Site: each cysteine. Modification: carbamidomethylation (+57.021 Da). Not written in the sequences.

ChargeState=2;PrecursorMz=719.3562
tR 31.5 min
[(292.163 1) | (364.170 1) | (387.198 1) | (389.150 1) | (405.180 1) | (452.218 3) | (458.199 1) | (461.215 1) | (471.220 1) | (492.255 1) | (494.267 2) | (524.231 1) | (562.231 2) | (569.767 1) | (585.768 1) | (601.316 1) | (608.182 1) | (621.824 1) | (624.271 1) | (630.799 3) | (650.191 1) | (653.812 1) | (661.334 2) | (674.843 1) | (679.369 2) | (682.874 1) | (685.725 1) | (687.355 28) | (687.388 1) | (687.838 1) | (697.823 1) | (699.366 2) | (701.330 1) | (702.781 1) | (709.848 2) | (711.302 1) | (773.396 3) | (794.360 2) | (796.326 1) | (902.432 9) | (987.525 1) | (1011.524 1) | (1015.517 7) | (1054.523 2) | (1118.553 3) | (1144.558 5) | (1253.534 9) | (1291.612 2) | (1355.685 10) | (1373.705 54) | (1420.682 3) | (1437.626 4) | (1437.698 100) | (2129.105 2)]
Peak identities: 794.360 is y6, 1118.553 is y9 +PNI, 773.396 is b6, 387.198 is b6++, 902.432 is b7 +E, 1015.517 is b8 +I, 1144.558 is b9 +E, 1291.612 is b10 +M(+15.99), 405.180 is y3-H2O, 601.316 is y5-CH4SO, 987.525 is a8, 687.355 is prec-CH4SO++, 1437.698 is prec
Sequences that fit:
#1 YRPNIEEIEM(+15.99)K (prob. 0.90)
Formula: C62H100N16O21S
Calculated monoisotopic mass: 1436.6970 Da
Precursor error: +0.6 ppm
Share of listed intensity explained: 55%
Protein: Sushi domain-containing protein (A0A8K9UF70)
Position in protein: 532-542
Precursor neutral mass: 1436.698 Da
Order not fixed by the main ion series: Y1-R2, P3-I5

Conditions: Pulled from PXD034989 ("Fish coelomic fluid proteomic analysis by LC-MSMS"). Protein cleavage by trypsin. Acquisition was done on timsTOF Pro.